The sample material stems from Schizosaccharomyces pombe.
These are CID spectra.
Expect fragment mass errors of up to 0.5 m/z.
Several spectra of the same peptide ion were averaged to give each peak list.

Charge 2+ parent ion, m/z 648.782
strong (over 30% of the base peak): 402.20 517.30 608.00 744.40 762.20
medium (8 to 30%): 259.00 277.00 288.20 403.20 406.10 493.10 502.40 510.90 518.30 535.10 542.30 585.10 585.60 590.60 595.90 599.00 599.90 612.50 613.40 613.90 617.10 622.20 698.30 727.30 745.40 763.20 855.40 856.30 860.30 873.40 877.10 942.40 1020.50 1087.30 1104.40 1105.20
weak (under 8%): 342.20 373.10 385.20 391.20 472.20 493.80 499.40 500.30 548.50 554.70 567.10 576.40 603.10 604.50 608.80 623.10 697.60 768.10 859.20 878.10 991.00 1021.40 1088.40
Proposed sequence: EM[+15.9949]M[+15.9949]ENLDNLR
Est. probability: 0.99
Lower-ranked matches: -
Monoisotopic mass: 1295.5486 Da; Matched intensity: 56%; From protein: Putative leucine--tRNA ligase, cytoplasmic (lrs1, Q10490); Position in protein: 797-806
Interpreted peaks: 259.00 [b2-18]; 277.00 [b2]; 288.20 [y2]; 385.20 [y3-17]; 402.20 [y3]; 403.20 [y3 isotope]; 406.10 [b3-18]; 499.40 [y4-18]; 500.30 [y4-17]; 510.90 [y8^2+]; 517.30 [y4]; 518.30 [y4 isotope]; 535.10 [b4-18]; 744.40 [y6]; 745.40 [y6 isotope]; 762.20 [b6-18]; 763.20 [b6-18 isotope]; 855.40 [y7-18]; 873.40 [y7]; 1020.50 [y8]; 1021.40 [y8 isotope]; 1104.40 [b9-18]